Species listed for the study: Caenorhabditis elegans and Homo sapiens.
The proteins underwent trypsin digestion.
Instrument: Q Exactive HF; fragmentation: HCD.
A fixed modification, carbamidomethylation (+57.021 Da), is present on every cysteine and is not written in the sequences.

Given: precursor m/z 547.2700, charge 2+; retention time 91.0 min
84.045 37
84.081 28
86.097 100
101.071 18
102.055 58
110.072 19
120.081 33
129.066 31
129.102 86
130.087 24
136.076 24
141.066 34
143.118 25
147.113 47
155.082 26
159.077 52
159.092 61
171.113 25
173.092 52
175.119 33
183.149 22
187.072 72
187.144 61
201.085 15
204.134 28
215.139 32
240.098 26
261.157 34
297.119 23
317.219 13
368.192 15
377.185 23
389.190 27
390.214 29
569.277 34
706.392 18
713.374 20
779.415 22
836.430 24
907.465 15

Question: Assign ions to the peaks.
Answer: 84.045 Imm-E-H2O | 84.081 Imm-K-NH3 | 86.097 Imm-L/I | 102.055 Imm-E | 120.081 Imm-F | 129.102 y1-H2O+ | 130.087 y1-NH3+ | 147.113 y1+ | 159.077 a2+ | 187.072 b2+ | 240.098 b3-H2O+ | 297.119 b4-H2O+ | 390.214 y7++ | 569.277 y5+ | 779.415 y7+ | 836.430 y8+ | 907.465 y9+

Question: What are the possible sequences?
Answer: GEAGPISFGMK (confidence 0.99)

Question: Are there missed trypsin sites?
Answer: There are none.

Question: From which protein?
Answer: V-type proton ATPase 116 kDa subunit a 3 (vha-6, G5EGP4, Caenorhabditis elegans), residues 157 to 167.